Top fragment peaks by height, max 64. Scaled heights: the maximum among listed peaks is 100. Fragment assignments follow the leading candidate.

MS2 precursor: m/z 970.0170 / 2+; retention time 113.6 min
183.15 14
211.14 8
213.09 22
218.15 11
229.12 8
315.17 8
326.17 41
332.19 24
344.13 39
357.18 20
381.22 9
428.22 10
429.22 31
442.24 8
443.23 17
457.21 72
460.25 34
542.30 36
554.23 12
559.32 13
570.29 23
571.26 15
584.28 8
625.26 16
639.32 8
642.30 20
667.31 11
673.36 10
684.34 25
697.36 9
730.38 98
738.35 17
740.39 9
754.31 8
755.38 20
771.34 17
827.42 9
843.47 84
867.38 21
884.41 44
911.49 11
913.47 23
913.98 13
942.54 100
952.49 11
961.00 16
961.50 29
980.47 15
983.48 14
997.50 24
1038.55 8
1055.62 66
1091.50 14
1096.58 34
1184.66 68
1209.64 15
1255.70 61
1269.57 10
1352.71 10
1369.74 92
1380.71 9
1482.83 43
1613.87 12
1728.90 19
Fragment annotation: a2 at 183.15; b2 at 211.14; int PD at 213.09; y2 at 218.15; y3-NH3 at 315.17; b3 at 326.17; y3 at 332.19; int PDM at 344.13; int LNAE at 428.22; a4 at 429.22; y4-NH3 at 443.23; b4 at 457.21; y4 at 460.25; y5-NH3 at 542.30; y5 at 559.32; b5 at 570.29; b6-NH3 at 667.31; y6 at 673.36; b6 at 684.34; y7 at 730.38; b7-NH3 at 738.35; b7 at 755.38; y8 at 843.47; b8-NH3 at 867.38; b8 at 884.41; y17²⁺ at 913.47; y9 at 942.54; precursor-H2O²⁺ at 961.00; precursor-NH3²⁺ at 961.50; b9-NH3 at 980.47; b9 at 997.50; y10 at 1055.62; b10 at 1096.58; y11 at 1184.66; b11 at 1209.64; y12 at 1255.70; y13-NH3 at 1352.71; y13 at 1369.74; b13 at 1380.71; y14 at 1482.83; y15 at 1613.87; y16 at 1728.90
Candidate: LPDMLNAEIVLGNVQNAK
Confidence in the match: firm, 99%
Molecular formula: C84H143N23O27S | Calculated monoisotopic mass: 1938.0244 Da | Share of listed intensity explained: 84% | Bond coverage: 16 of 17 | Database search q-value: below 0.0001

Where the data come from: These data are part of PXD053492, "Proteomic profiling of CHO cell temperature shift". The sample is from Cricetulus griseus. The sample: strain: CHO-K1 (monoclonal antibody producing); material: cells; medium: SFM-II; treatment: 37 °C (no shift). For digestion, trypsin was used. For these measurements the instrument was Orbitrap Eclipse and fragmentation was done by HCD.